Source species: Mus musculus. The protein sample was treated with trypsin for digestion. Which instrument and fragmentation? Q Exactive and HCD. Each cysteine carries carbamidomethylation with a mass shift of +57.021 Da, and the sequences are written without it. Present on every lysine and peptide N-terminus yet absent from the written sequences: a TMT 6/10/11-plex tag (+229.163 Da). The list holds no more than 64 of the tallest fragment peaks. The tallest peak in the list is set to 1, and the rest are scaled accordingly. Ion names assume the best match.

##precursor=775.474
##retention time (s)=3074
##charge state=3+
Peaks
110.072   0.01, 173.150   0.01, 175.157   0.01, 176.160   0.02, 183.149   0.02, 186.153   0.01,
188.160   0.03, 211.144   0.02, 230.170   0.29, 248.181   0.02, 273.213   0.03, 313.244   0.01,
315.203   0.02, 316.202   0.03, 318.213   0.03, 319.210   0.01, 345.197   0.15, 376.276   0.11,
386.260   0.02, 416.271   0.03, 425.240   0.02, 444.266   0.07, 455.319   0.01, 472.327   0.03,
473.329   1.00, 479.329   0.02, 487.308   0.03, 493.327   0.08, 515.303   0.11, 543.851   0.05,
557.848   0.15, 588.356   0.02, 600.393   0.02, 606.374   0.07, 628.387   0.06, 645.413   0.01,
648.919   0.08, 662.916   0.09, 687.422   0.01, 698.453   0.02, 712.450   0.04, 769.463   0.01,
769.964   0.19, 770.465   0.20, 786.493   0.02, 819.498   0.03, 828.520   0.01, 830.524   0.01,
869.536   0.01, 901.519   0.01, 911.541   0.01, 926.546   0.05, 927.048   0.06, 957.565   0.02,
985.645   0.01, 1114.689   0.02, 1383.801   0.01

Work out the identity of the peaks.
376.276 [y1 +K], 473.329 [y2 +P], 588.356 [y3 +D], 687.422 [y4 +V], 786.493 [y5 +V], 901.519 [y6 +D], 345.197 [b1 +D], 444.266 [b2 +V], 515.303 [b3 +A], 628.387 [b4 +I], 985.645 [b5 +K], 493.327 [b5²⁺], 1114.689 [b6 +E], 557.848 [b6²⁺], 606.374 [b7²⁺ +P], 662.916 [b8²⁺ +L], 712.450 [b9²⁺ +V], 769.964 [b10²⁺ +D], 819.498 [b11²⁺ +V], 926.546 [b13²⁺ +VD], 455.319 [y2-H2O], 416.271 [a2], 487.308 [a3], 600.393 [a4], 769.463 [prec-H2O³⁺], 183.149 [internal PL-CO], 211.144 [internal PL], 425.240 [internal PLVD], 230.170 [tag ion], 770.465 [b10²⁺ M+1], 927.048 [b13²⁺ M+1]

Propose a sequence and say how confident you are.
DVAIKEPLVDVVDPK
Conf.: confident, 99%